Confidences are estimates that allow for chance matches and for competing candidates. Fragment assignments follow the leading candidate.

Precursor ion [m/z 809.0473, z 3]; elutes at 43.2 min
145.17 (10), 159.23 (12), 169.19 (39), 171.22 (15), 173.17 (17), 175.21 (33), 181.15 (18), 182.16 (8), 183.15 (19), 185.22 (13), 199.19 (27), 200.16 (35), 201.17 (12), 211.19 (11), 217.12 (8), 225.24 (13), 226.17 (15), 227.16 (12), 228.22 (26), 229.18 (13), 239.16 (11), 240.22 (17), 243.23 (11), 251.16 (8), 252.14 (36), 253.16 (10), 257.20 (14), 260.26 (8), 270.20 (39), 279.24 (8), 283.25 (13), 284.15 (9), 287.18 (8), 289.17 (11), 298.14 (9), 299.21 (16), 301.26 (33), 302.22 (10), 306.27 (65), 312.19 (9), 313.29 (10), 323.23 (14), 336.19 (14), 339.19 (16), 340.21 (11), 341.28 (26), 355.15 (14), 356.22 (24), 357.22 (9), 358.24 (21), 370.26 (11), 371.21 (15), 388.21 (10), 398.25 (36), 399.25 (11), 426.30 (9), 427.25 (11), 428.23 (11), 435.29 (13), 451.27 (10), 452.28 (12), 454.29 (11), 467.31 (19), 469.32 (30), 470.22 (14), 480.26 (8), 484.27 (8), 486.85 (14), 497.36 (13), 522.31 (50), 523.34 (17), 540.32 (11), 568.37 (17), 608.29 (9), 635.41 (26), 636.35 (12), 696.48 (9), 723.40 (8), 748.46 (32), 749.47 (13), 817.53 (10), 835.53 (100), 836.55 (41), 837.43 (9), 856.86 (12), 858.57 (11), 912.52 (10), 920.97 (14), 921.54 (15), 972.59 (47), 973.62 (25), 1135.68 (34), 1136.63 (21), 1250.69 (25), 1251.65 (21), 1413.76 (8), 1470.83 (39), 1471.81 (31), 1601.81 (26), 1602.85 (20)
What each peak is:
175.21,y_1
306.27,y_2
435.29,y_3
522.31,y_4
635.41,y_5
748.46,y_6
835.53,y_7
972.59,y_8
486.85,y_8++
1135.68,y_9
1250.69,y_10
1413.76,y_11
1470.83,y_12
1601.81,y_13
169.19,b_2
270.20,b_3
341.28,b_4
469.32,b_5
568.37,b_6
696.48,b_7
817.53,y_7-H2O
252.14,b_3-H2O
323.23,b_4-H2O
451.27,b_5-H2O
452.28,b_5-NH3
313.29,a_4
523.34,y_4 isotope
636.35,y_5 isotope
749.47,y_6 isotope
836.55,y_7 isotope
973.62,y_8 isotope
1136.63,y_9 isotope
1251.65,y_10 isotope
1471.81,y_12 isotope
1602.85,y_13 isotope
Best candidate: APTAQVQQMGYDYHSLISEMR [near certain]
Mods: none | Calculated mass: 2424.1202 Da | Matched intensity: 52% | Cleavages seen: 19 of 20 | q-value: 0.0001 | Species: Apis mellifera

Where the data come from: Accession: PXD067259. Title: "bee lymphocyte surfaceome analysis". Organism: Apis mellifera. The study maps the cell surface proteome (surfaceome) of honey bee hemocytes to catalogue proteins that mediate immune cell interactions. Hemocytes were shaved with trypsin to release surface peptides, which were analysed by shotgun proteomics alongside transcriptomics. Conditions of this sample: material: hemocytes; extract: cell-surface tryptic shaving peptides. Proteins were subjected to digestion with trypsin. Fragmentation: HCD; instrument: Orbitrap Exploris 240. Expect fragment mass errors of up to 0.5 m/z.